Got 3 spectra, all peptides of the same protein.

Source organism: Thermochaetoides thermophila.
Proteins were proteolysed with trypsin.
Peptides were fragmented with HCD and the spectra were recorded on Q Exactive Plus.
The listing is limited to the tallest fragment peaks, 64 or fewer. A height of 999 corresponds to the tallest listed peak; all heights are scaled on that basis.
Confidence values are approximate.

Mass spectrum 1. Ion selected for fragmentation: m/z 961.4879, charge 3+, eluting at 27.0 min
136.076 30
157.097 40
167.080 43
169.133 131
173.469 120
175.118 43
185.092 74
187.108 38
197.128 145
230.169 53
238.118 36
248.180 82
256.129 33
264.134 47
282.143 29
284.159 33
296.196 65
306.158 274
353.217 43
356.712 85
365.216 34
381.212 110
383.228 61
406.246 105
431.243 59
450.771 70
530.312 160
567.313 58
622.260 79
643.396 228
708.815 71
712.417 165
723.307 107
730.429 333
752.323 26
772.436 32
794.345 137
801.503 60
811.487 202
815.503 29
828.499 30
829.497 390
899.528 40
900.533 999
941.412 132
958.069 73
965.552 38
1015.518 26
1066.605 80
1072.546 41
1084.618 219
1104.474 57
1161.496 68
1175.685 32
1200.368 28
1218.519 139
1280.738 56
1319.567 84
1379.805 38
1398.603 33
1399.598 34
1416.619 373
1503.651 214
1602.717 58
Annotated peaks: 175.118 (y1 +R), 306.158 (y2 +M), 622.260 (y6), 723.307 (y7 +T), 794.345 (y8 +A), 941.412 (y9 +F), 1104.474 (y10 +Y), 1161.496 (y11 +G), 1218.519 (y12 +G), 1319.567 (y13 +T), 1416.619 (y14 +P), 708.815 (y14^2), 1503.651 (y15 +S), 752.323 (y15^2), 1602.717 (y16 +V), 431.243 (b2 +[+229.1629]-NS), 530.312 (b3 +V), 643.396 (b4 +I), 730.429 (b5 +S), 829.497 (b6 +V), 900.533 (b7 +A), 1084.618 (b9 +PS), 1280.738 (b11 +PV), 1379.805 (b12 +V), 1398.603 (y14-H2O), 1399.598 (y14-NH3), 712.417 (b5-H2O), 811.487 (b6-H2O), 1066.605 (b9-H2O), 801.503 (a6), 157.097 (internal PS-CO), 167.080 (internal PS-H2O), 169.133 (internal PV-CO), 185.092 (internal PS), 187.108 (internal SV), 197.128 (internal PV), 238.118 (internal APS-H2O), 256.129 (internal APS), 264.134 (internal PSP-H2O), 282.143 (internal PSP), 284.159 (internal SPV), 296.196 (internal PVV), 381.212 (internal PSPV), 383.228 (internal SPVV), 567.313 (internal PSPVVS), 136.076 (imm(Y)), 230.169 (tag ion)
Sequence: [+229.1629]-NSVISVAPSPVVSPTGGYFATGSGDMR
ID confidence: near certain

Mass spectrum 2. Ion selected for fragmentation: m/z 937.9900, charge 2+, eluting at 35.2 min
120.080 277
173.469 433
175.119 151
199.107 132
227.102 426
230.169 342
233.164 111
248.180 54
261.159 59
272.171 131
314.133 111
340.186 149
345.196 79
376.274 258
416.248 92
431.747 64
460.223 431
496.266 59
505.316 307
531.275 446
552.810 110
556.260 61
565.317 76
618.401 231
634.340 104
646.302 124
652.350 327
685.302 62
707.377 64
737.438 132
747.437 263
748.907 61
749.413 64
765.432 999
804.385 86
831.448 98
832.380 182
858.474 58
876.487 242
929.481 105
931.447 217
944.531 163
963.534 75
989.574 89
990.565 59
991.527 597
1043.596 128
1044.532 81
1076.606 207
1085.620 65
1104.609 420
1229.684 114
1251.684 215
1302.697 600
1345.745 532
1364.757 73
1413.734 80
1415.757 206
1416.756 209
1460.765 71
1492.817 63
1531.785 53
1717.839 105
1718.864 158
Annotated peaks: 175.119 (y1 +R), 272.171 (y2 +P), 831.448 (y7), 944.531 (y8 +I), 1043.596 (y9 +V), 1229.684 (y10 +W), 1415.757 (y11 +W), 345.196 (b1 +[+229.1629]-D), 460.223 (b2 +D), 646.302 (b3 +W), 832.380 (b4 +W), 931.447 (b5 +V), 1044.532 (b6 +I), 804.385 (a4), 929.481 (parent-NH3^2), 120.080 (imm(F)), 230.169 (tag ion), 1416.756 (y11 isotope)
Sequence: [+229.1629]-DDWWVIFNQAVPR
ID confidence: near certain

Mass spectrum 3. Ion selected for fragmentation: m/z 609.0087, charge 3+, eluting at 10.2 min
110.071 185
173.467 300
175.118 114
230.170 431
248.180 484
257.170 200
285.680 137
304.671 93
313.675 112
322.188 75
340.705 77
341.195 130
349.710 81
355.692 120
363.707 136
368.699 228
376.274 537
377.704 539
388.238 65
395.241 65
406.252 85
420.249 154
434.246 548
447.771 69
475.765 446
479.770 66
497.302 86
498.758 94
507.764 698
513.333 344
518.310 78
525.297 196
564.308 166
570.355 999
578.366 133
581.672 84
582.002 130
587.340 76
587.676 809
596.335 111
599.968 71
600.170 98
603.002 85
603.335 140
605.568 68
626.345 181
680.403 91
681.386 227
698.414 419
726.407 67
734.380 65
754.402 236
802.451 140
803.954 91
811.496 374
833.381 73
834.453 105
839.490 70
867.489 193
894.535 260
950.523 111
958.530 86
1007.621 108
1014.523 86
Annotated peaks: 376.274 (y1 +K[+229.1629]), 513.333 (y2 +H), 257.170 (y2^2), 570.355 (y3 +G), 285.680 (y3^2), 698.414 (y4 +Q), 349.710 (y4^2), 811.496 (y5 +L), 406.252 (y5^2), 958.530 (y6 +M[+15.9949]), 479.770 (y6^2), 388.238 (b2 +[+229.1629]-TG), 525.297 (b3 +H), 626.345 (b4 +T), 313.675 (b4^2), 754.402 (b5 +Q), 377.704 (b5^2), 867.489 (b6 +L), 434.246 (b6^2), 1014.523 (b7 +M[+15.9949]), 507.764 (b7^2), 564.308 (b8^2 +L), 680.403 (y4-H2O), 681.386 (y4-NH3), 341.195 (y4-NH3^2), 894.535 (y6-CH4SO), 447.771 (y6-CH4SO^2), 1007.621 (y7-CH4SO), 304.671 (b4-H2O^2), 368.699 (b5-H2O^2), 950.523 (b7-CH4SO), 498.758 (b7-H2O^2), 497.302 (a3), 726.407 (a5), 839.490 (a6), 587.676 (parent-CH4SO^3), 603.002 (parent-H2O^3), 603.335 (parent-NH3^3), 110.071 (imm(H)), 230.170 (tag ion)
Sequence: [+229.1629]-TGHTQLM[+15.9949]LQGHK[+229.1629]
ID confidence: near certain

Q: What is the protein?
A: Putative transcriptional repressor protein (CTHT_0070220, G0SHJ3, Chaetomium thermophilum).

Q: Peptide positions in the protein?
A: DDWWVIFNQAVPR (288-300), TGHTQLMLQGHK (573-584), NSVISVAPSPVVSPTGGYFATGSGDMR (585-611).

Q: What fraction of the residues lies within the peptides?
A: Together they cover 52 out of 624 residues (8%).